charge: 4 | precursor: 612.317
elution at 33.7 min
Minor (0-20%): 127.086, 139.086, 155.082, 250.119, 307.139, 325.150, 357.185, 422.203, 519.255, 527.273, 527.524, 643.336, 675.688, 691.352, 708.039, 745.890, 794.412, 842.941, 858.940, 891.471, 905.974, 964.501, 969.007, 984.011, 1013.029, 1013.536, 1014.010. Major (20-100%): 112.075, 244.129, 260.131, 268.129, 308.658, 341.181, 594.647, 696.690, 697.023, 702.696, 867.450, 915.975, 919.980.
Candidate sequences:
1. [Acetyl]-PQGPPPPPQGGRPHRPPQGQPPQ 90%
PTMs: acetylation on the N-terminus
Share of listed intensity explained: 57%
Bonds covered: 8 of 22
Protein: Basic salivary proline-rich protein 3 (PRB3, Q04118)
Protein positions: 329-351
Organism: Homo sapiens
What each peak is:
- a1, 112.075
- internal-GP-CO, 127.086
- internal-GP, 155.082
- y2, 244.129
- b2-H2O, 250.119
- b2, 268.129
- b3-H2O, 307.139
- b3, 325.150
- y3, 341.181
- b4, 422.203
- b5, 519.255
- y18^3, 643.336
- y19^3, 675.688
- b20^3, 702.696
- y20^3, 708.039
- y16-NH3^2, 858.940
- y16^2, 867.450
- y17^2, 915.975
- y18^2, 964.501
- y19^2, 1013.029
- y19^2+i, 1013.536

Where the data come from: The sample derives from Homo sapiens. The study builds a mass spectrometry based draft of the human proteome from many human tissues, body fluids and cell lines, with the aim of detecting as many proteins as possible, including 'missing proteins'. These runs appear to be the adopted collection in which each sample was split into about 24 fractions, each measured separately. Fragmented by HCD.